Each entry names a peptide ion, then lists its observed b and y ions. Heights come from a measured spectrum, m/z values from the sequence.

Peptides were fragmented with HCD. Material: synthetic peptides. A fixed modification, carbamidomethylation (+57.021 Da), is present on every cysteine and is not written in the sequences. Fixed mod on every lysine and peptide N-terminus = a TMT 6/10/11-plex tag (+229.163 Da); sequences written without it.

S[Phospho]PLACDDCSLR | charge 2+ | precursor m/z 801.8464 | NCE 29
175.119 (I=20) <y1>
288.203 (I=4) <y2>
375.235 (I=3) <y3>
397.169 (I=100) <b1>
535.266 (I=51) <y4>
603.766 (I=4) <y10++>
607.305 (I=10) <b3>
650.293 (I=34) <y5>
678.343 (I=13) <b4>
765.320 (I=6) <y6>
838.373 (I=3) <b5>
925.350 (I=14) <y7>
953.400 (I=9) <b6>
996.387 (I=16) <y8>
1068.427 (I=10) <b7>
1109.471 (I=5) <y9>
1206.524 (I=91) <y10>

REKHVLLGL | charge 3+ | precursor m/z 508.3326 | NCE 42
132.102 (I=25) <y1>
189.123 (I=24) <y2>
193.639 (I=4) <b1++>
258.161 (I=3) <b2++>
302.207 (I=4) <y3>
386.271 (I=5) <b1>
415.292 (I=4) <y4>
436.790 (I=13) <b3++>
505.319 (I=100) <b4++>
515.314 (I=6) <b2>
554.853 (I=64) <b5++>
611.395 (I=26) <b6++>
667.937 (I=4) <b7++>
696.448 (I=3) <b8++>
1009.631 (I=2) <b4>

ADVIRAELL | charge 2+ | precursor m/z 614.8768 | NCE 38
132.102 (I=10) <y1>
245.186 (I=22) <y2>
301.207 (I=19) <b1>
392.748 (I=45) <b5++>
416.234 (I=82) <b2>
428.266 (I=11) <b6++>
492.787 (I=100) <b7++>
515.303 (I=57) <b3>
549.329 (I=28) <b8++>
601.367 (I=8) <y5>
628.387 (I=36) <b4>
714.451 (I=9) <y6>
813.519 (I=55) <y7>
928.546 (I=18) <y8>
984.568 (I=4) <b7>

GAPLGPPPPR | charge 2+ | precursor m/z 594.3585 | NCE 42
175.119 (I=7) <y1>
272.172 (I=4) <y2>
282.169 (I=1) <y5++>
287.192 (I=22) <b1>
358.229 (I=44) <b2>
369.224 (I=7) <y3>
455.282 (I=6) <b3>
466.277 (I=8) <y4>
563.330 (I=13) <y5>
568.366 (I=10) <b4>
620.352 (I=11) <y6>
625.387 (I=100) <b5>
722.440 (I=4) <b6>
733.436 (I=3) <y7>
830.488 (I=19) <y8>
901.525 (I=3) <y9>

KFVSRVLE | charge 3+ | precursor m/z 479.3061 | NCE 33
148.060 (I=85) <y1>
261.145 (I=65) <y2>
294.218 (I=85) <b1++>
367.752 (I=62) <b2++>
417.286 (I=100) <b3++>
460.802 (I=50) <b4++>
538.853 (I=15) <b5++>
603.346 (I=42) <y5>
644.929 (I=8) <b7++>
702.414 (I=38) <y6>
849.483 (I=62) <y7>

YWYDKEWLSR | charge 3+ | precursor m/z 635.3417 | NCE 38
175.119 (I=72) <y1>
262.151 (I=15) <y2>
375.235 (I=9) <y3>
393.234 (I=42) <b1>
524.311 (I=100) <y6++>
561.314 (I=34) <y4>
579.313 (I=25) <b2>
581.825 (I=8) <y7++>
607.834 (I=32) <b5++>
663.356 (I=20) <y8++>
672.355 (I=95) <b6++>
742.376 (I=8) <b3>
756.396 (I=42) <y9++>
765.395 (I=46) <b7++>
821.937 (I=23) <b8++>
857.403 (I=47) <b4>
865.453 (I=36) <b9++>

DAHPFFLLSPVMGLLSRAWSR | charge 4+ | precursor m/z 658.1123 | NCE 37
175.119 (I=14) <y1>
262.151 (I=3) <y2>
277.150 (I=22) <b3++>
325.677 (I=14) <b4++>
345.197 (I=16) <b1>
399.211 (I=44) <b5++>
416.234 (I=38) <b2>
448.230 (I=1) <y3>
458.255 (I=1) <y12+++>
472.745 (I=37) <b6++>
519.267 (I=6) <y4>
523.299 (I=5) <y9++>
529.287 (I=9) <b7++>
553.293 (I=100) <b3>
585.829 (I=2) <b8++>
588.819 (I=11) <y10++>
629.345 (I=2) <b9++>
638.353 (I=7) <y11++>
677.871 (I=3) <b10++>
686.880 (I=46) <y12++>
730.396 (I=49) <y13++>
762.401 (I=1) <y6>
786.938 (I=36) <y14++>
797.414 (I=3) <b5>
843.480 (I=26) <y15++>
875.485 (I=1) <y7>
917.014 (I=32) <y16++>
944.483 (I=2) <b6>
990.548 (I=12) <y17++>
1039.074 (I=5) <y18++>
1045.590 (I=3) <y9>
1170.651 (I=2) <b8>
1176.631 (I=3) <y10>
1372.752 (I=3) <y12>
1459.784 (I=2) <y13>

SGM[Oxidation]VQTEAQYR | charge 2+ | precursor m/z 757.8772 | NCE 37
175.119 (I=94) <y1>
317.202 (I=49) <b1>
338.182 (I=21) <y2>
374.224 (I=33) <b2>
466.241 (I=11) <y3>
521.259 (I=27) <b3>
537.278 (I=100) <y4>
620.328 (I=19) <b4>
666.321 (I=36) <y5>
748.386 (I=17) <b5>
767.368 (I=27) <y6>
849.434 (I=7) <b6>
895.427 (I=35) <y7>
978.476 (I=20) <b7>
994.495 (I=42) <y8>
1049.513 (I=18) <b8>
1177.572 (I=8) <b9>
1198.552 (I=3) <y10>